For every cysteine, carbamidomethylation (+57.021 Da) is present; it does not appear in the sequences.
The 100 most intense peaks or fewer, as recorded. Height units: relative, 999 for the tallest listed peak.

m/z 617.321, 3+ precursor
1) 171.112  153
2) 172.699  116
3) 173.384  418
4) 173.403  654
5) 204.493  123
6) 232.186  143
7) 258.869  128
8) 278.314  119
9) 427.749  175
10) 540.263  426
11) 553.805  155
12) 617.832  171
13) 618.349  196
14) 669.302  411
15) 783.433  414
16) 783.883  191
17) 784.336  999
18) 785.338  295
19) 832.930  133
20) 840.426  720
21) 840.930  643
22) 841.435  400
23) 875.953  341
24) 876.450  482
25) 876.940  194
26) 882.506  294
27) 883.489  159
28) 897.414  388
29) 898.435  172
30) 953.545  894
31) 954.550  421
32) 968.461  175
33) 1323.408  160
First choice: VAIDRLDVALDEYAMR
Confidence: 0.99
Calculated mass: 1848.9404 Da; Matched intensity: 70%; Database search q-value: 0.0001; From protein: NrtR DNA-binding winged helix domain-containing protein (FEAC_03750, A0A0D8FYW9); Position in protein: 40-55; Observed mass: 1848.941 Da; Order taken from the database: D4-D7, Y13-R16
Assignments:
171.11	b2
540.26	y4
669.30	y5
783.43	b7
783.88	y13 2+
784.34	y6
785.34	y6 isotope
840.43	y14 2+
840.93	y14 2+ isotope
841.44	y14 2+ 2nd isotope
875.95	y15 2+
876.45	y15 2+ isotope
882.51	b8
897.41	y7
953.55	b9
954.55	b9 isotope
968.46	y8

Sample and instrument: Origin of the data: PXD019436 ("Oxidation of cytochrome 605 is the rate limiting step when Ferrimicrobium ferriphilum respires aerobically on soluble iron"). The sample derives from Ferrimicrobium acidiphilum DSM 19497. Sample conditions: run type: fraction series; strain: DSM 19497; material: cells; fraction: basic reverse phase fraction 10. Proteins were subjected to digestion with trypsin. Tandem mass spectra were obtained on Orbitrap Fusion by means of HCD fragmentation.